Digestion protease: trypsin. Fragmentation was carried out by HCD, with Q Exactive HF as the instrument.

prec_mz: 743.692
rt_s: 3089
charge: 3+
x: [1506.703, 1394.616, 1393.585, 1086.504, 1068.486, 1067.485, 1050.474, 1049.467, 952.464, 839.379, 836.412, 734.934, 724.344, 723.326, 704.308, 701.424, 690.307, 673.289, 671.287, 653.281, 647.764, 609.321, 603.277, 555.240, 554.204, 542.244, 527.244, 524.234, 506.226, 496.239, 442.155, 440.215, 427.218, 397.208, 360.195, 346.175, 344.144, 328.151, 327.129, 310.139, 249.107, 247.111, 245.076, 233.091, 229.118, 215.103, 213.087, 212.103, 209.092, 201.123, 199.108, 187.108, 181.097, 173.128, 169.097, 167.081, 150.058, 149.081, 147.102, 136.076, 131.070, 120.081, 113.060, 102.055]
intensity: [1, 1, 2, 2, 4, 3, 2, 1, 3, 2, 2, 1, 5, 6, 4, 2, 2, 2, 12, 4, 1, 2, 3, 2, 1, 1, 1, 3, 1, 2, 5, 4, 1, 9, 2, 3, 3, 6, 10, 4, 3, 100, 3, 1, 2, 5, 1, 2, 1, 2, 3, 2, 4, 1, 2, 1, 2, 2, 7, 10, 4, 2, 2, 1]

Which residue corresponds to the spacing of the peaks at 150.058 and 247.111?
The interval measures 97.053 and matches proline (P), residue mass 97.053.

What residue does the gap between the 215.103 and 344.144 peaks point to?
Taking the difference yields 129.041, in agreement with glutamate (E), residue mass 129.043.

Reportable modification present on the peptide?
None to report.

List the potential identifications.
1) VDEPTEPALDPNDLYSIIPM (99%)

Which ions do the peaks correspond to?
102.055 is imm. E; 136.076 is imm. Y; 150.058 is y1; 169.097 is internal-PA; 173.128 is internal-SI-28; 181.097 is internal-PT-18; 187.108 is a2; 199.108 is internal-PT; 201.123 is internal-SI; 212.103 is internal-PN; 213.087 is internal-DP; 215.103 is b2; 229.118 is internal-LD; 245.076 is internal-DE; 247.111 is y2; 310.139 is internal-EPT-18; 327.129 is internal-DPN; 328.151 is internal-EPT; 344.144 is b3; 360.195 is y3; 397.208 is internal-PALD; 440.215 is internal-LDPN; 442.155 is internal-DPND; 496.239 is internal-PTEPA; 506.226 is internal-NDLY; 524.234 is b5-18; 542.244 is b5; 603.277 is internal-PNDLY; 609.321 is internal-PTEPAL; 653.281 is b6-18; 671.287 is b6; 690.307 is internal-PNDLYS; 839.379 is b8; 952.464 is b9; 1049.467 is b10-18; 1050.474 is b10-18 iso1; 1067.485 is b10; 1506.703 is b14